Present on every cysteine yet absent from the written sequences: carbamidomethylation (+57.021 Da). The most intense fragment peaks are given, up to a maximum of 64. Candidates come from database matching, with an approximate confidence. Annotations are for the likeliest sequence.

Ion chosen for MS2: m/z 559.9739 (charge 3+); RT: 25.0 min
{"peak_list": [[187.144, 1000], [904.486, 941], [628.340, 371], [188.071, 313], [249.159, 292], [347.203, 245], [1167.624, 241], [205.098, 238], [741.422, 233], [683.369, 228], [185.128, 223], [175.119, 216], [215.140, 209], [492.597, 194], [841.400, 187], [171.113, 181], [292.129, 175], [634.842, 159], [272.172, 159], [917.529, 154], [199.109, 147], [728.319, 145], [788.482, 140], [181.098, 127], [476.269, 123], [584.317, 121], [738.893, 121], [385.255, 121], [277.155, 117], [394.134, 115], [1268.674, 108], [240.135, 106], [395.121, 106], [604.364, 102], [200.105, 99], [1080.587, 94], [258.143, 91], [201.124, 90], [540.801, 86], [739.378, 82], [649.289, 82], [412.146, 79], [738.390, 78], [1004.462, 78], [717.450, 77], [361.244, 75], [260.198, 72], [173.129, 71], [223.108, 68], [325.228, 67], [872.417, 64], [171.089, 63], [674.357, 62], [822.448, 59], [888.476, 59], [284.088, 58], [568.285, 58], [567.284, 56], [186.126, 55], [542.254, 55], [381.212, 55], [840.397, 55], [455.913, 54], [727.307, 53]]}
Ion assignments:
260.198 y(2)
361.244 y(3)
476.269 y(4)
604.364 y(5)
717.450 y(6)
788.482 y(7)
917.529 y(8)
1080.587 y(9)
540.801 y(9)^2
1167.624 y(10)
584.317 y(10)^2
1268.674 y(11)
634.842 y(11)^2
683.369 y(12)^2
455.913 y(12)^3
185.128 b(2)
674.357 y(12)-18^2
738.390 y(13)-18^2
872.417 b(8)-18
738.893 y(13)-18^2 13C
Putative IDs:
1) LAQPTSYEAIKDTIK | 99%
PTMs: none
Elemental formula: C75H124N18O25
Matched intensity: 24%
Bond coverage: 12 of 14
Protein match: Glyceraldehyde-3-phosphate dehydrogenase (GAPDHS, A0A8U0RYL2)
Position in protein: 320-334
Stretches of unproven order: L1-A2, I14-K15
Probable second peptide in the scan: TIYLNEPLR (2+), giving y(1) 175.119, b(2) 215.140, y(3) 385.255, y(5) 628.340, y(6) 741.422, y(7) 904.486

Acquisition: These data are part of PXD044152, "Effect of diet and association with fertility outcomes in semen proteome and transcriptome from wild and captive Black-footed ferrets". Biological source: Mustela nigripes. Semen pellets lysed in RIPA buffer with protease/phosphatase inhibitors; S-Trap tryptic digestion; C18 nanoLC (60 min) on Orbitrap Exploris 480, data-dependent top-30 HCD acquisition; label-free quantification with MSFragger/IonQuant. Recorded for this sample: material: semen (pooled by diet group); method: C18 nanoLC 60 min, Orbitrap Exploris 480, data-dependent acquisition. Proteolysis was carried out with trypsin.